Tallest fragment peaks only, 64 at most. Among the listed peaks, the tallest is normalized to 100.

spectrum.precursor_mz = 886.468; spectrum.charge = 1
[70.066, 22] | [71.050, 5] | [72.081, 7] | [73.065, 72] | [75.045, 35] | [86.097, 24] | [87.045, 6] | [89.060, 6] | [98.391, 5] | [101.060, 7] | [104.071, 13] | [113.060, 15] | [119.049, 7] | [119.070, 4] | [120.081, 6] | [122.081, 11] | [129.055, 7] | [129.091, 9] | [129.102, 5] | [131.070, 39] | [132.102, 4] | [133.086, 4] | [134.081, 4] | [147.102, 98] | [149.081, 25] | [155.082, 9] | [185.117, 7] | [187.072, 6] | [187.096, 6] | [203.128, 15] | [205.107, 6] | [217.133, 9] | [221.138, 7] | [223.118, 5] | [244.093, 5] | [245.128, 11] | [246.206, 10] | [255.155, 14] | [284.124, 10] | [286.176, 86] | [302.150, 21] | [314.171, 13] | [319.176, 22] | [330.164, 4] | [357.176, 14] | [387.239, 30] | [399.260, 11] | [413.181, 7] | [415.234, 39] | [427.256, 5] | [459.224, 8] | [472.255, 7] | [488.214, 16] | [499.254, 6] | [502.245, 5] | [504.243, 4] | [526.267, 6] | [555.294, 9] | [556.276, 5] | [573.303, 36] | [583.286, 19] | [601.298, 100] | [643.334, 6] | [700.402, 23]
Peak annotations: 70.066 imm. P, 86.097 imm. L/I, 120.081 imm. F, 132.102 y1, 187.072 b2, 284.124 b3, 286.176 y3, 302.150 int. PFG, 399.260 y4, 413.181 b4-H2O, 415.234 int. PFGL, 488.214 b5, 573.303 a6, 583.286 b6-H2O, 601.298 b6, 700.402 y7
Candidates, best first:
1) GEPFGLPGL	confident, 99%
Chemical formula: C42H63N9O12; Theoretical neutral mass: 885.4596 Da; Intensity explained: 41%; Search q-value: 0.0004; Organism: Homo sapiens; Precursor neutral mass: 885.461 Da

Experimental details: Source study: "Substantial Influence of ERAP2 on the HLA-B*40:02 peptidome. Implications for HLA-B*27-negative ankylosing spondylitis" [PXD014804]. The sample comes from Homo sapiens. The sample: strain: HMy2.C1R transfected with HLA-B*40:02; material: B lymphoblastoid cells; extract: HLA class I-bound peptides (W6/32 immunoaffinity, acid elution). The experiment did not involve protease digestion of the sample. Instrument: Q Exactive (fragmentation by HCD).